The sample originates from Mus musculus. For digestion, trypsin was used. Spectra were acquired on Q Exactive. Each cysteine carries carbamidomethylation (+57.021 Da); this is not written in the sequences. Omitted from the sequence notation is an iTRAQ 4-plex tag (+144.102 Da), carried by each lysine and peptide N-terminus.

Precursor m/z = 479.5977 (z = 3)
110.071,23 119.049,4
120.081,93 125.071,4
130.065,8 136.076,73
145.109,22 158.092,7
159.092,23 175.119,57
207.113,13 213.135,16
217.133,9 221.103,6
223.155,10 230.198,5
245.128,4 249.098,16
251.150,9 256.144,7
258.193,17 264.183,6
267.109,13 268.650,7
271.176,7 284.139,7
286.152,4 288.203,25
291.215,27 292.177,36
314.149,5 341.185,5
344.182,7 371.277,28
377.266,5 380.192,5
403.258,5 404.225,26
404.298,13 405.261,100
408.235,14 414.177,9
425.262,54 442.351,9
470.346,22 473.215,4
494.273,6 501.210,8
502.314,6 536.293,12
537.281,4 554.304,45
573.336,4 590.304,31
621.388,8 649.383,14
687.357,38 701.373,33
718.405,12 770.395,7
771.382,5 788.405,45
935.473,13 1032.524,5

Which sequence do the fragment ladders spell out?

The precursor at m/z 479.5977, charge 3+, has a neutral mass of 1435.771 Da.

Reading the y ions from the C-terminus, with water plus a proton (19.018) as the start:
y1 175.119: +156.101 = R
y2 288.203: +113.084 = L/I
y3 425.262: +137.059 = H
y4 554.304: +129.042 = E
y5 701.373: +147.069 = F
y6 788.405: +87.032 = S
y7 935.473: +147.068 = F
y8 1032.524: +97.051 = P
Subtracting the last y ion from MH+: 404.25 = perhaps F + L/I, after taking off the terminal +144.10 (order unknown)

Series: b; read from: N-terminus; start: a proton (1.007):
b1 292.177: +291.170 = F with the terminal +144.10
b2 405.261: +113.084 = L/I
b3 502.314: +97.053 = P
b4 649.383: +147.069 = F

The matching peptide is FLPFSFEHIR; 1435.773 Da is its calculated mass. The masses do not tell L from I, so that choice is not read from the ladders.

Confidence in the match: very high, 99%
Fragment assignments:
- 110.071: imm H
- 120.081: imm F
- 145.109: cleaved tag
- 158.092: y1-NH3
- 175.119: y1
- 213.135: y3++
- 217.133: internal PF-CO
- 223.155: internal HI-CO
- 245.128: internal PF
- 249.098: internal EH-H2O
- 251.150: internal HI
- 264.183: a1
- 267.109: internal EH
- 268.650: y4-H2O++
- 271.176: y2-NH3
- 288.203: y2
- 292.177: b1
- 377.266: a2
- 380.192: internal EHI
- 405.261: b2
- 408.235: y3-NH3
- 414.177: internal FEH
- 425.262: y3
- 501.210: internal SFEH
- 502.314: b3
- 536.293: y4-H2O
- 537.281: y4-NH3
- 554.304: y4
- 621.388: a4
- 649.383: b4
- 701.373: y5
- 718.405: b5-H2O
- 770.395: y6-H2O
- 771.382: y6-NH3
- 788.405: y6
- 935.473: y7
- 1032.524: y8